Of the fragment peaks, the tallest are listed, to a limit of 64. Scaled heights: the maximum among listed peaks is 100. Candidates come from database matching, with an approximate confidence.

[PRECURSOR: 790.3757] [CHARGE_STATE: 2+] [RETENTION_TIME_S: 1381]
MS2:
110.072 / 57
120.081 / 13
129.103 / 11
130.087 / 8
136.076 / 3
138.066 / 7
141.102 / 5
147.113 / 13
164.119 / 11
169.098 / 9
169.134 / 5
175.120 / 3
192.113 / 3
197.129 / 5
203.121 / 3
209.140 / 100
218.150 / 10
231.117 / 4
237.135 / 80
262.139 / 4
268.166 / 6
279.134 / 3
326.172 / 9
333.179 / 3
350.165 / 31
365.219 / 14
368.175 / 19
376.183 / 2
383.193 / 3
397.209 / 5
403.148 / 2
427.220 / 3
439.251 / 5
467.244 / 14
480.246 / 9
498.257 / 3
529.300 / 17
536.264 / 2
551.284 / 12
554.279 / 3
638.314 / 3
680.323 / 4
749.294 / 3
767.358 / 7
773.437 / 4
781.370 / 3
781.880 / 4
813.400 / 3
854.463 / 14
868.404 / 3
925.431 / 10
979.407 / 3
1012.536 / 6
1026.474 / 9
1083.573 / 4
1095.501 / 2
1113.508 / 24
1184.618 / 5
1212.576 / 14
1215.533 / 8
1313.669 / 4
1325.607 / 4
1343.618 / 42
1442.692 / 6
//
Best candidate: HVMVSTGTSEADFAK
Reliability: confident
Other contenders: -
Mods: none
Molecular formula: C67H106N18O24S
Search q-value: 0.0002
Order taken from the database: none
Matched peaks: 110.072 [imm H], 120.081 [imm F], 129.103 [y1-H2O], 130.087 [y1-NH3], 147.113 [y1], 203.121 [int VM-CO], 209.140 [a2], 218.150 [y2], 231.117 [int VM], 237.135 [b2], 350.165 [b3-H2O], 365.219 [y3], 368.175 [b3], 403.148 [int SEAD], 439.251 [a4], 467.244 [b4], 480.246 [y4], 536.264 [b5-H2O], 551.284 [y5], 554.279 [b5], 680.323 [y6], 767.358 [y7], 781.370 [p-H2O^2], 813.400 [b8], 868.404 [y8], 925.431 [y9], 1026.474 [y10], 1095.501 [y11-H2O], 1113.508 [y11], 1212.576 [y12], 1215.533 [b12], 1325.607 [y13-H2O], 1343.618 [y13], 1442.692 [y14]

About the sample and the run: Protein digestion was performed with trypsin. Spectrometer: Q Exactive.